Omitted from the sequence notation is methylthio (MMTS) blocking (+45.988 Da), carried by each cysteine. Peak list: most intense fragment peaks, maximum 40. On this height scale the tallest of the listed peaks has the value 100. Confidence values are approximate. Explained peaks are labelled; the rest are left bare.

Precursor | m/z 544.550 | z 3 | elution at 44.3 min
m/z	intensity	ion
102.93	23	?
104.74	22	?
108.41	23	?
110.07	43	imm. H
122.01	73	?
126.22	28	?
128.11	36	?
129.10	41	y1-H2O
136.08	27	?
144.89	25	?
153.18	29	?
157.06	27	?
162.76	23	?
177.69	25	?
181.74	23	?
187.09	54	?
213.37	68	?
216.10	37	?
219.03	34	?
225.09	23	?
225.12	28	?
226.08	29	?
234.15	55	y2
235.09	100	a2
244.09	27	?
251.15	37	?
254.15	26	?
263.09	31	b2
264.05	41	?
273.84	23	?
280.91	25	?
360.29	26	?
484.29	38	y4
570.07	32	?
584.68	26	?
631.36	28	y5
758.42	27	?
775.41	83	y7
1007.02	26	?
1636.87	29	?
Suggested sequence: LCNECSDGSFHLSK - 0.90
PTMs: only the fixed ones
Calculated mass: 1630.6248 Da
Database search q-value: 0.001
Protein: Basement membrane-specific heparan sulfate proteoglycan core protein (Hspg2, Q05793)
Protein positions: 902-915
Taxon: Mus musculus
Precursor neutral mass: 1630.628 Da

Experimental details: Source organism: Mus musculus. Experimental condition: strain: C57BL/6; material: pancreas; health: normal; extract: extracellular matrix proteins. Proteolysis was carried out with trypsin. The spectra were recorded on Q Exactive HF-X.